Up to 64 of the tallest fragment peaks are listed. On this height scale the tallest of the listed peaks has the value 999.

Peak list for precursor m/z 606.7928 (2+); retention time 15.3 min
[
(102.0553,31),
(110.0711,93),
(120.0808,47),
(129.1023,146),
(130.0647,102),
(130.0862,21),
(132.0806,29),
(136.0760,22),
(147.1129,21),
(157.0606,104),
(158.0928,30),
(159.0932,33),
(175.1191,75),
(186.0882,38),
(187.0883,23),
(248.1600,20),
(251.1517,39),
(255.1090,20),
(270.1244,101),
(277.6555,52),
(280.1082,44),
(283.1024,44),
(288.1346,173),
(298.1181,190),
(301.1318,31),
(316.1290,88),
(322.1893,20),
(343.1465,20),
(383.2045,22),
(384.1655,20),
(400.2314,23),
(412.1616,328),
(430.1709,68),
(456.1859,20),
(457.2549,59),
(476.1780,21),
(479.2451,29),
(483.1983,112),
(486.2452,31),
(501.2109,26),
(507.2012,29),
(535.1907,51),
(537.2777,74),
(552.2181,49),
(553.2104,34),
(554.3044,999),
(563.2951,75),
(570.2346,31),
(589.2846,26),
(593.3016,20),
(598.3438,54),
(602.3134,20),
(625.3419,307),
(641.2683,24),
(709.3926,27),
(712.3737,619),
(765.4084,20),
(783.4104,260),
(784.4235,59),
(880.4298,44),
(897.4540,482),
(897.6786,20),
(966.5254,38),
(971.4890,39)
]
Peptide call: EWNASAPGPQR 99%
Monoisotopic mass: 1211.5683 Da
Error: +2.2 ppm
Intensity explained: 73%
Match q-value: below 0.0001
Protein: Acyl-CoA synthetase (AMP-forming)/AMP-acid ligase II-like protein (Amuc_2161, B2UPU0)
Organism: Akkermansia muciniphila
Observed mass: 1211.571 Da
Interpreted peaks: [(554.3044, "y(5)"), (712.3737, "y(7)"), (897.4540, "y(9)"), (412.1616, "b(3)-H2O"), (625.3419, "y(6)"), (783.4104, "y(8)"), (298.1181, "b(2)-H2O"), (288.1346, "a(2)"), (483.1983, "b(4)-H2O"), (316.1290, "b(2)"), (175.1191, "y(1)"), (537.2777, "y(5)-NH3"), (430.1709, "b(3)"), (457.2549, "y(4)"), (277.6555, "y(5)++"), (880.4298, "y(9)-NH3"), (186.0882, "NA internal"), (159.0932, "W immonium"), (301.1318, "WN internal"), (570.2346, "b(5)-H2O"), (102.0553, "a(1)"), (158.0928, "y(1)-NH3"), (501.2109, "b(4)"), (641.2683, "b(6)-H2O"), (400.2314, "y(3)"), (383.2045, "y(3)-NH3")]

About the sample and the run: The sample material stems from Akkermansia muciniphila ATCC BAA-835. The peptides result from digestion with trypsin. Mass spectrometer Orbitrap Exploris 480, fragmentation HCD.